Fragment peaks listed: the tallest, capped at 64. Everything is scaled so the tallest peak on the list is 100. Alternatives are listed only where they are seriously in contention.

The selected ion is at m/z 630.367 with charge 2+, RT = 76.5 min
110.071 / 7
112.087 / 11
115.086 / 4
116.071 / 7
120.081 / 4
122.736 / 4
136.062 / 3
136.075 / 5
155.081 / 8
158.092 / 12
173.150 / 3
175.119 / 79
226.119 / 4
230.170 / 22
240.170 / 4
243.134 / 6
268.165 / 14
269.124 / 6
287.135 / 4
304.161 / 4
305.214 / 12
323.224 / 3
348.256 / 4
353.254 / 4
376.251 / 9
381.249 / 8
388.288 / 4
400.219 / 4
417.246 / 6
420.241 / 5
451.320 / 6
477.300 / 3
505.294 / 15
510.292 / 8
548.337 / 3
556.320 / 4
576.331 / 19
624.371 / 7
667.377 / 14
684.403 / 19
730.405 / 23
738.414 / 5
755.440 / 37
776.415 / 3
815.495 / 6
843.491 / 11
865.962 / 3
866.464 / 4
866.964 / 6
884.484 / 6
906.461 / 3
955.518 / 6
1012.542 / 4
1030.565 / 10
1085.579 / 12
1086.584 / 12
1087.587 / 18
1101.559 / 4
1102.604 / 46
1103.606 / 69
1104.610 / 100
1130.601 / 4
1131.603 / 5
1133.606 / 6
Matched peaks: 175.119: y1, 755.440: y7, 730.405: b5, 684.403: y6, 576.331: b3, 505.294: b2, 667.377: y6-NH3, 268.165: PGL internal, 305.214: tag ion, 158.092: y1-NH3, 843.491: b6, 112.087: immonium R-NH3, 376.251: b1, 381.249: PGLL internal, 510.292: PGLLE internal, 417.246: y3, 884.484: y8, 815.495: a6, 738.414: y7-NH3, 226.119: APG internal, 348.256: a1, 287.135: y2-NH3, 400.219: y3-NH3, 304.161: y2, 477.300: a2, 548.337: a3
Best hit: [TMTpro]-AEAPGLLER (99%)
Theoretical neutral mass: 1258.7206 Da
Share of listed intensity explained: 44%
Backbone bonds with an ion: 7 of 8
Taxon: Homo sapiens
Precursor neutral mass: 1258.719 Da
Residues the ladder does not order: P4-G5

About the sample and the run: In terms of species, the sample is from Homo sapiens. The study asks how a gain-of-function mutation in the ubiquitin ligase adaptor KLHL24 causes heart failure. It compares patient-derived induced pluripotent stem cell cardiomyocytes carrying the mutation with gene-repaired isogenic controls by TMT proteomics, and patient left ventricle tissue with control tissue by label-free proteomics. The digestion used trypsin. Spectra from Orbitrap Exploris 480, fragmentation method HCD.